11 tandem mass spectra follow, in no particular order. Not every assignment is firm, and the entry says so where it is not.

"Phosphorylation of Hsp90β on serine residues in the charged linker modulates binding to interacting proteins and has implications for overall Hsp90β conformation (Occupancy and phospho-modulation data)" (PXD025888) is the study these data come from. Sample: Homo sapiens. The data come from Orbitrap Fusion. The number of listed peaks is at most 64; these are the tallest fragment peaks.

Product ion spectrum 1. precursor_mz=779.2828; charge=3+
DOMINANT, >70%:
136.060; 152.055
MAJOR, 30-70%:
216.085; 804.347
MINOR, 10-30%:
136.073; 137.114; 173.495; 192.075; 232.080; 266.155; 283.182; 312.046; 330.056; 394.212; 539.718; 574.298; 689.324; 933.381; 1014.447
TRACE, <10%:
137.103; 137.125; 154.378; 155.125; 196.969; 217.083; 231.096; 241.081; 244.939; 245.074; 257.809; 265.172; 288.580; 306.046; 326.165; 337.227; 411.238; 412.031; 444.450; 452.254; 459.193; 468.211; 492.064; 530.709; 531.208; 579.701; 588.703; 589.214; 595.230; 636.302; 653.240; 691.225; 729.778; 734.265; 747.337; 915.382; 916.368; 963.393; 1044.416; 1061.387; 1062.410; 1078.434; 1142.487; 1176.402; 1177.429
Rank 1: K(+8.01)SLDS(+79.97)DES(+79.97)EDEEDDYQQK(+8.01)
Confidence in the match: 95%
Modified residues: a heavy SILAC label on K1, phosphorylation on S5, phosphorylation on S8 and a heavy SILAC label on K18; Elemental formula: C74[13C]12H132N18[15N]4O49P2; Protein's organism: Homo sapiens
Marked peaks:
y(6)	804.347
y(7)	933.381
imm(Y)	136.073
y(4)	574.298
y(5)	689.324
y(1)-H2O	137.114
y(3)-NH3	394.212
y(2)-NH3	266.155
y(2)	283.182
b(10)-H3PO4++	588.703
b(10)-H3PO4	1176.402
b(6)-H3PO4	636.302
y(7)-NH3	916.368
y(8)	1062.410
y(1)	155.125
b(4)	452.254
y(7)-H2O	915.382
y(9)	1177.429
b(9)-H3PO4	1061.387
y(2)-H2O	265.172
y(3)	411.238
b(6)	734.265
y(8)-H2O	1044.416
b(3)	337.227
b(10)-H3PO4++ M+1	589.214

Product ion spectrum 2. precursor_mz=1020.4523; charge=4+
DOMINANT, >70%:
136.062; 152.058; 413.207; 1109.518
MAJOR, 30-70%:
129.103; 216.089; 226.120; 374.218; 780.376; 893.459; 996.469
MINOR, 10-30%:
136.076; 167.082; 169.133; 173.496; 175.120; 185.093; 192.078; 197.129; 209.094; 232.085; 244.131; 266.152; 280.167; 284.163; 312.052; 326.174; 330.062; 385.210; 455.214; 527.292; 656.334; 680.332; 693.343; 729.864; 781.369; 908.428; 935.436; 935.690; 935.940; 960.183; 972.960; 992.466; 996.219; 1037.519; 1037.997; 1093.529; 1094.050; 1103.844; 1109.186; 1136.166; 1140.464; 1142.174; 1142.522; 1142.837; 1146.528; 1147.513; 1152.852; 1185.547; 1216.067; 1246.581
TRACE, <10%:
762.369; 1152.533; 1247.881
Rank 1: unidentified

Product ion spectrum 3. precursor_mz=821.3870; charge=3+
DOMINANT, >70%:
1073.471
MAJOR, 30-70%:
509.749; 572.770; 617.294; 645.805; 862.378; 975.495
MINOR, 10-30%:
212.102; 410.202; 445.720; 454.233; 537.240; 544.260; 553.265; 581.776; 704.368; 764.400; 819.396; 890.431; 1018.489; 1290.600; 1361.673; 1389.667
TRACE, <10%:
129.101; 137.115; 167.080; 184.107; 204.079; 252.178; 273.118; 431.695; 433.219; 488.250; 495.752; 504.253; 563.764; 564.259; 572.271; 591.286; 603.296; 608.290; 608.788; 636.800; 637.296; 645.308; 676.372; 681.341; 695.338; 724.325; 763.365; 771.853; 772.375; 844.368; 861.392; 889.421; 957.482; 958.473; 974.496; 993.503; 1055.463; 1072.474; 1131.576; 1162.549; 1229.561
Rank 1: R(+10.01)EHASIDAQSGAGVPNPSTSAS(+79.97)PK(+8.01)
Confidence in the match: 40%
Also possible: R(+10.01)EHASIDAQSGAGVPNPSTS(+79.97)ASPK(+8.01) [35%]; R(+10.01)EHASIDAQSGAGVPNPST(+79.97)SASPK(+8.01) [15%]; R(+10.01)EHASIDAQSGAGVPNPS(+79.97)TSASPK(+8.01) [10%]
These differ only in where the modification sits.
Protein's organism: Homo sapiens
Marked peaks under the best match:
y(10)	1073.471
y(10)-H3PO4	975.495
b(13)++	645.805
y(8)	862.378
b(11)-H2O++	572.770
b(12)++	617.294
b(9)++	509.749
b(11)++	581.776
b(7)	819.396
y(8)-H3PO4	764.400
PN internal	212.102
b(8)	890.431
b(7)++	410.202
b(14)	1389.667
b(13)	1290.600
b(9)	1018.489
y(10)++	537.240
a(14)	1361.673
b(10)++	553.265
b(6)	704.368
b(10)-H2O++	544.260
b(8)++	445.720
b(13)-NH3++	637.296
b(13)-H2O++	636.800
b(4)	504.253
y(12)	1229.561
y(10)-H3PO4++	488.250
y(10)-H2O	1055.463
b(3)	433.219
b(14)++	695.338
b(5)	591.286
b(12)-H2O++ M+1	608.788
y(2)	252.178
y(12)-H3PO4	1131.576
PN-CO internal	184.107
y(8)++	431.695
b(11)	1162.549
a(6)	676.372
y(8)-H2O	844.368
QSG internal	273.118
b(12)-H2O++	608.290
y(1)-H2O	137.115

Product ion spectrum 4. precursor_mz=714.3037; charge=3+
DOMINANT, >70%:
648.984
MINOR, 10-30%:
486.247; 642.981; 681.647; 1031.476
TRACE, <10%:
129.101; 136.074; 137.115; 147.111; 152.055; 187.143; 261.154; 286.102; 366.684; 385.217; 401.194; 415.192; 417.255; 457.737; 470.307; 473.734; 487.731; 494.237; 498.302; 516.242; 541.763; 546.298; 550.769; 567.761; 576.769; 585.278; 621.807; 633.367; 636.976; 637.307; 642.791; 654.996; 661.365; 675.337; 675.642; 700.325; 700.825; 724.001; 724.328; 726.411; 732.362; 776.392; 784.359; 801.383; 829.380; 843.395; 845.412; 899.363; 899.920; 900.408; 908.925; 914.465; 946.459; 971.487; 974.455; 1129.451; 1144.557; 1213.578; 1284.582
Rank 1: REVLYDS(+79.97)EGLS(+79.97)GEERGGK
Confidence in the match: 99%
Modified residues: phosphorylation on S7 and phosphorylation on S11; Elemental formula: C82H135N25O38P2; Protein's organism: Homo sapiens
Marked peaks:
parent-H3PO4+++	681.647
b(9)-H3PO4	1031.476
y(10)-H3PO4++	486.247
b(4)	498.302
b(5)	661.365
y(8)-H3PO4	801.383
y(10)-H3PO4	971.487
b(8)-H3PO4	974.455
b(6)	776.392
y(8)-H3PO4++	401.194
y(7)	732.362
y(9)-H3PO4++	457.737
b(7)-H3PO4	845.412
b(8)-H3PO4++	487.731
y(5)	546.298
b(9)-H3PO4++	516.242
y(1)-H2O	129.101
y(9)-H3PO4	914.465
y(7)++	366.684
b(3)	385.217
imm(Y)	136.074
y(4)	417.255
y(6)	675.337
y(11)-H3PO4++	550.769
EER internal	415.192
a(4)	470.307
a(5)	633.367
b(9)	1129.451
y(8)	899.363
y(3)	261.154
y(1)	147.111
b(10)-H3PO4	1144.557

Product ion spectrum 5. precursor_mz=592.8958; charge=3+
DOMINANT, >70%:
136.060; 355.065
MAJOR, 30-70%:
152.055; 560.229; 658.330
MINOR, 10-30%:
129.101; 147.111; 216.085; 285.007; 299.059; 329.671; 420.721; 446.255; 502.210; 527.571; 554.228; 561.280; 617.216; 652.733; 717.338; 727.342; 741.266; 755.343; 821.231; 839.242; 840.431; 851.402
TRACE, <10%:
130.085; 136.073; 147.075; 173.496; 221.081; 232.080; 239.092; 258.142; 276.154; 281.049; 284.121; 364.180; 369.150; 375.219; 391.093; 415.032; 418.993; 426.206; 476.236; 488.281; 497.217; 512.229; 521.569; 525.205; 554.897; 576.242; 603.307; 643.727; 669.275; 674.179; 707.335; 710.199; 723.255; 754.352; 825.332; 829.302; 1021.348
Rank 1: SSGHS(+79.97)SSELS(+79.97)PDAVEK
Confidence in the match: 45%
Also possible: SSGHSS(+79.97)SELS(+79.97)PDAVEK [35%]; SSGHSSS(+79.97)ELS(+79.97)PDAVEK [10%]; S(+79.97)SGHSSSELS(+79.97)PDAVEK [5%]
These differ only in where the modification sits.
Protein's organism: Homo sapiens
Marked peaks under the best match:
y(6)	658.330
parent-H3PO4+++	560.229
y(6)++	329.671
y(8)-H3PO4	840.431
b(12)-H3PO4++	617.216
b(8)	839.242
y(5)	561.280
y(7)-H3PO4	727.342
y(4)	446.255
y(8)-H3PO4++	420.721
b(13)-H3PO4++	652.733
y(1)	147.111
b(8)-H3PO4	741.266
y(1)-H2O	129.101
b(8)-H2O	821.231
y(1)-NH3	130.085
y(7)-H3PO4++	364.180
y(2)-H2O	258.142
y(2)	276.154
b(4)	369.150
b(10)-H3PO4	1021.348
PDA internal	284.121
b(7)	710.199
b(6)-H3PO4	525.205
y(7)	825.332
a(2)	147.075
y(3)	375.219
PDAVE internal	512.229

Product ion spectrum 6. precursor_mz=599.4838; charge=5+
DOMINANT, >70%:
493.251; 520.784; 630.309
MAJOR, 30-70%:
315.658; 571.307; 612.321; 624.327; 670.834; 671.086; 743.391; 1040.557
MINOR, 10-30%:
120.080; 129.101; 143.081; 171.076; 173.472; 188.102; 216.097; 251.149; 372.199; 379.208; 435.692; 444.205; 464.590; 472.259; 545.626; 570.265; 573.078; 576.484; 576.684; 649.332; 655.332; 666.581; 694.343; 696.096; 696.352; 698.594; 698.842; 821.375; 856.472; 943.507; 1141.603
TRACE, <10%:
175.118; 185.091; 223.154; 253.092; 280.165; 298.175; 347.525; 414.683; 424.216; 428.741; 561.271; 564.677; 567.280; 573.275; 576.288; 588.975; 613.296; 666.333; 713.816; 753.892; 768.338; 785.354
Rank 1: NTSRQES(+79.97)FEAEKDHITPSLLHNGFR
Confidence in the match: 50%
Also possible: NTS(+79.97)RQESFEAEKDHITPSLLHNGFR [45%]
These differ only in where the modification sits.
Protein's organism: Homo sapiens
Marked peaks under the best match:
y(5)	630.309
y(9)++	520.784
y(4)	493.251
y(5)++	315.658
y(10)++	571.307
y(9)	1040.557
y(6)	743.391
y(16)+++	612.321
y(3)	379.208
a(2)	188.102
y(6)++	372.199
y(8)	943.507
imm(F)	120.080
AEKD internal	444.205
y(8)++	472.259
y(10)	1141.603
y(17)+++	655.332
b(2)	216.097
b(5)-NH3	570.265
HI internal	251.149
y(12)+++	464.590
y(14)+++	545.626
y(7)	856.472
DH internal	253.092
y(1)	175.118
PSL internal	298.175
b(7)-H3PO4	785.354
PS internal	185.091
PSL-H2O internal	280.165
HI-CO internal	223.154
y(9)+++	347.525
y(7)++	428.741
y(13)++	753.892

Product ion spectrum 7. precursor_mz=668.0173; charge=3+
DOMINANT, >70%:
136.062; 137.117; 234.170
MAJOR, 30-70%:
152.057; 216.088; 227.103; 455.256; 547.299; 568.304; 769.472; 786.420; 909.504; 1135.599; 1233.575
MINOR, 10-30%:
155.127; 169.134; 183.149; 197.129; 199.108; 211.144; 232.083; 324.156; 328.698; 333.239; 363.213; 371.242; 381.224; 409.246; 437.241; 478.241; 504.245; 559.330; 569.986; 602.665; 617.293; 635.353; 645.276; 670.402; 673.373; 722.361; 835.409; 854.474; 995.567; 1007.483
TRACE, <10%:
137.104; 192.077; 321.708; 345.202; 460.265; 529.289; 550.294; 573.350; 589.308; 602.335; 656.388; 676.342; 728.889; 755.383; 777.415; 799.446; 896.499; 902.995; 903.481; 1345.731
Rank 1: VPK(+8.01)PEPIPEPK(+8.01)EPS(+79.97)PEK(+8.01)
Confidence in the match: 99%
Modified residues: a heavy SILAC label on K3, a heavy SILAC label on K11, phosphorylation on S14 and a heavy SILAC label on K17; Elemental formula: C69[13C]18H141N14[15N]6O30P; Protein's organism: Homo sapiens
Marked peaks:
PK(+8.01) internal	234.170
y(1)-H2O	137.117
PE internal	227.103
y(10)-H3PO4	1135.599
y(14)-H3PO4++	786.420
y(8)-H3PO4	909.504
y(10)-H3PO4++	568.304
y(8)-H3PO4++	455.256
y(5)-H3PO4	547.299
b(7)	769.472
y(10)	1233.575
PEPI internal	437.241
y(8)	1007.483
y(3)	381.224
PE-CO internal	199.108
y(15)-H3PO4++	854.474
PEP internal	324.156
y(12)-H3PO4++	673.373
y(14)++	835.409
a(2)	169.134
b(3)	333.239
PI-CO internal	183.149
b(9)	995.567
y(5)	645.276
b(2)	197.129
b(6)++	328.698
y(8)++	504.245
y(10)++	617.293
y(3)-H2O	363.213
b(5)	559.330
y(1)	155.127
PK(+8.01)PEPI internal	670.402
y(12)++	722.361
PI internal	211.144
b(6)	656.388
PK(+8.01)PE internal	460.265
y(6)-H3PO4	676.342
y(16)-H3PO4++ M+1	903.481
y(12)-H3PO4	1345.731
y(16)-H3PO4++	902.995
PEPK(+8.01)E internal	589.308

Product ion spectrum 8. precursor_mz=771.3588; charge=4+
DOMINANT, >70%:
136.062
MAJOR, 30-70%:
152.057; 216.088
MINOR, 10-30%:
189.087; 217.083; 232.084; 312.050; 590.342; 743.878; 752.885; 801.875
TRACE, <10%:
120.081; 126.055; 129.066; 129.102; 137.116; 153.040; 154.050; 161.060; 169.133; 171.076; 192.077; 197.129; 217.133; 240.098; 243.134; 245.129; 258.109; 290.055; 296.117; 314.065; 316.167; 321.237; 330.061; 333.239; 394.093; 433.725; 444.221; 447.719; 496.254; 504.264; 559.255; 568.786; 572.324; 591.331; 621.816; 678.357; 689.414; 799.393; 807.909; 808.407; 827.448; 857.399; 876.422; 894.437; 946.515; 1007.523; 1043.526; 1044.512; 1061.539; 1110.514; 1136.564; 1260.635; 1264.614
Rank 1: no reliable match

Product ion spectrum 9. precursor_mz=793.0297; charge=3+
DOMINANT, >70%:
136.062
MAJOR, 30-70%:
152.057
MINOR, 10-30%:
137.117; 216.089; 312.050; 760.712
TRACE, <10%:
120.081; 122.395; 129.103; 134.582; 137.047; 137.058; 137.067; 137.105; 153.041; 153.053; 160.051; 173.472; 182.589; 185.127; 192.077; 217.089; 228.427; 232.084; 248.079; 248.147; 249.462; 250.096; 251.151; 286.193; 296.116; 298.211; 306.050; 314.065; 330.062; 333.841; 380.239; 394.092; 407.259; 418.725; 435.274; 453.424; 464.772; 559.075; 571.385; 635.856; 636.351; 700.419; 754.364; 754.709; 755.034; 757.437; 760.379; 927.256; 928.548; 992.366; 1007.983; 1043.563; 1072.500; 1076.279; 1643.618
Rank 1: K(+8.01)ETES(+79.97)EAEDNLDDLEK(+8.01)HLR(+10.01)
Confidence in the match: 65%
Also possible: K(+8.01)ET(+79.97)ESEAEDNLDDLEK(+8.01)HLR(+10.01) [30%]
These differ only in where the modification sits.
Protein's organism: Homo sapiens
Marked peaks under the best match:
parent-H3PO4+++ M+1	760.712
parent-H3PO4+++	760.379
y(3)	435.274
y(8)	1043.563
y(4)	571.385
y(5)	700.419
y(1)	185.127
y(7)	928.548
y(6)++	407.259
b(2)-H2O	248.147
y(10)++ M+1	636.351
b(8)	992.366
y(10)++	635.856
y(7)++	464.772
y(2)	298.211
y(4)++	286.193

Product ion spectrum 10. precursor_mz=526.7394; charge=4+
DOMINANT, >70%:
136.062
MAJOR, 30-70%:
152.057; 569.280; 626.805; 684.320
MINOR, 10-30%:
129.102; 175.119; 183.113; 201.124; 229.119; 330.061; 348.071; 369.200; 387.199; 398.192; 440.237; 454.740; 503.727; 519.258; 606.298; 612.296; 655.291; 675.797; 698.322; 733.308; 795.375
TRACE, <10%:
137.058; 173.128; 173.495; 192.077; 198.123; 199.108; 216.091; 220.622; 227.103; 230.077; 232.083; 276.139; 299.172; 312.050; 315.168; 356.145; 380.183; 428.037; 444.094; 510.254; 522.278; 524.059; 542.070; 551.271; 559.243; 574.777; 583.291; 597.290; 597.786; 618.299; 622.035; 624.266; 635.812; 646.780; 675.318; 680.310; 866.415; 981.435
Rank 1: KST(+79.97)PKEETVNDPEEAGHR
Confidence in the match: 55%
Also possible: KS(+79.97)TPKEETVNDPEEAGHR [35%]; KSTPKEET(+79.97)VNDPEEAGHR [10%]
These differ only in where the modification sits.
Protein's organism: Homo sapiens
Marked peaks under the best match:
y(5)	569.280
y(4)	440.237
y(1)	175.119
y(3)	369.200
y(7)++	398.192
b(11)-H3PO4++	606.298
y(7)	795.375
b(11)++	655.291
y(6)	698.322
y(5)-H2O++	276.139
y(6)-H2O	680.310
y(5)-H2O	551.271
b(2)-NH3	199.108
b(8)	981.435
b(3)-H3PO4	299.172
y(4)++	220.622
b(11)-NH3++	646.780
b(2)-H2O	198.123
TVN internal	315.168
PEE internal	356.145

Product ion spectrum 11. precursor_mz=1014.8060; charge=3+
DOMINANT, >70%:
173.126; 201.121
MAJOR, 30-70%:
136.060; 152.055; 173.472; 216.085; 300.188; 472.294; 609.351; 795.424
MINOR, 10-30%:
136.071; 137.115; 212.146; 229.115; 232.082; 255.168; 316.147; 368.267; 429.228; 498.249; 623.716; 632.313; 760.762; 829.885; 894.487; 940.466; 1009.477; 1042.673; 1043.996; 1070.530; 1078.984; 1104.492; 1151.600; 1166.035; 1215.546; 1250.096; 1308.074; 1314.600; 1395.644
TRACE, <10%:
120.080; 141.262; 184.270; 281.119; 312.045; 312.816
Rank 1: no confident match